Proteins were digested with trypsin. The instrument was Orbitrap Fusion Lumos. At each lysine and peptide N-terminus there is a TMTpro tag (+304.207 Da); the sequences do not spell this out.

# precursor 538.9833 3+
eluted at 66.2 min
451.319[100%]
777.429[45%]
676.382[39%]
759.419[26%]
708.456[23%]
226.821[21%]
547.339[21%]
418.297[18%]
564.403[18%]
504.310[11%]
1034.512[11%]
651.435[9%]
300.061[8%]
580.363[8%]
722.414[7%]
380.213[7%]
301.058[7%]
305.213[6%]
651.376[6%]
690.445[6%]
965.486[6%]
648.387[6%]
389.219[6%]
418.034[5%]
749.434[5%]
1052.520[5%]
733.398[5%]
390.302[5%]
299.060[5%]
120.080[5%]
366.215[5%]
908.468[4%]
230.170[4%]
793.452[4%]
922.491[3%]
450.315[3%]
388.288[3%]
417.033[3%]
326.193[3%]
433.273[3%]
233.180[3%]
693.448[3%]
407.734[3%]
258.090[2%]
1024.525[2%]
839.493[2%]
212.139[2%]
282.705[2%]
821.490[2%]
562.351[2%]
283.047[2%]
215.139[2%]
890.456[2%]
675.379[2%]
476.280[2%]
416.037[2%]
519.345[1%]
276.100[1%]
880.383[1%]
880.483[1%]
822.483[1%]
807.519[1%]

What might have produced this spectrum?
QAFAAELEK - very strong

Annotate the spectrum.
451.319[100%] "y1"
777.429[45%] "none"
676.382[39%] "none"
759.419[26%] "none"
708.456[23%] "none"
226.821[21%] "none"
547.339[21%] "none"
418.297[18%] "none"
564.403[18%] "none"
504.310[11%] "b2"
1034.512[11%] "none"
651.435[9%] "none"
300.061[8%] "none"
580.363[8%] "y2"
722.414[7%] "b4"
380.213[7%] "none"
301.058[7%] "none"
305.213[6%] "cleaved tag"
651.376[6%] "b3"
690.445[6%] "none"
965.486[6%] "none"
648.387[6%] "none"
389.219[6%] "none"
418.034[5%] "none"
749.434[5%] "none"
1052.520[5%] "none"
733.398[5%] "none"
390.302[5%] "none"
299.060[5%] "none"
120.080[5%] "immonium F"
366.215[5%] "none"
908.468[4%] "none"
230.170[4%] "none"
793.452[4%] "b5"
922.491[3%] "b6"
450.315[3%] "none"
388.288[3%] "none"
417.033[3%] "none"
326.193[3%] "none"
433.273[3%] "b1"
233.180[3%] "none"
693.448[3%] "y3"
407.734[3%] "none"
258.090[2%] "none"
1024.525[2%] "none"
839.493[2%] "none"
212.139[2%] "none"
282.705[2%] "none"
821.490[2%] "none"
562.351[2%] "y2-H2O"
283.047[2%] "none"
215.139[2%] "none"
890.456[2%] "none"
675.379[2%] "none"
476.280[2%] "none"
416.037[2%] "none"
519.345[1%] "none"
276.100[1%] "none"
880.383[1%] "none"
880.483[1%] "none"
822.483[1%] "y4"
807.519[1%] "none"